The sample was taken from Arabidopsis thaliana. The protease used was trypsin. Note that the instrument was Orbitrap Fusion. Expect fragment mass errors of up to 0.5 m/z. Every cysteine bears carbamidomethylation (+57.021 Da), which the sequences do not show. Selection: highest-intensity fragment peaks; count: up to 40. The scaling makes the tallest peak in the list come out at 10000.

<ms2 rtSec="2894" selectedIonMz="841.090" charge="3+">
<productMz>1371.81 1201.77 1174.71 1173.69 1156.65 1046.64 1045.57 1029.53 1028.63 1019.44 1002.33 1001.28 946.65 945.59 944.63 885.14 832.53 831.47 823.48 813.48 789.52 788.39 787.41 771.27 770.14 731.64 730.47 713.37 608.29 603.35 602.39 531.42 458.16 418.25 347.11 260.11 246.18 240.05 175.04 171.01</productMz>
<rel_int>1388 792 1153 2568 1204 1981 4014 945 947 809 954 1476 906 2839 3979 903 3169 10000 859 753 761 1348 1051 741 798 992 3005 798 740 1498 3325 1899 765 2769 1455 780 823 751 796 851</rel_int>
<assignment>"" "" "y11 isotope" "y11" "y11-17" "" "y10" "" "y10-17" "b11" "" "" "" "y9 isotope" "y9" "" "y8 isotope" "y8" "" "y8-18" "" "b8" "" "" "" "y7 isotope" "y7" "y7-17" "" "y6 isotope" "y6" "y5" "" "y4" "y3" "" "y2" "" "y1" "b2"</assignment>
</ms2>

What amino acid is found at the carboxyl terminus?
R, that is, arginine.

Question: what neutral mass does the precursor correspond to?
Computed: 2520.248 Da. Method: (m/z − 1.00728) × 3.

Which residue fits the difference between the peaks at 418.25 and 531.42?
Gap of 113.17 observed, consistent with residue mass 113.08 for leucine or isoleucine (L/I).

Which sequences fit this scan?
VAMQSAEASGSLSEQTLTQALATAR
Certainty: 99%
Other possibilities: n/a

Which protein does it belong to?
Coatomer subunit zeta-3 (At4g08520, Q8H1F4), residues 148 to 172; number of other genes with the same peptide: 1.

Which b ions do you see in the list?
b2, b8 and b11.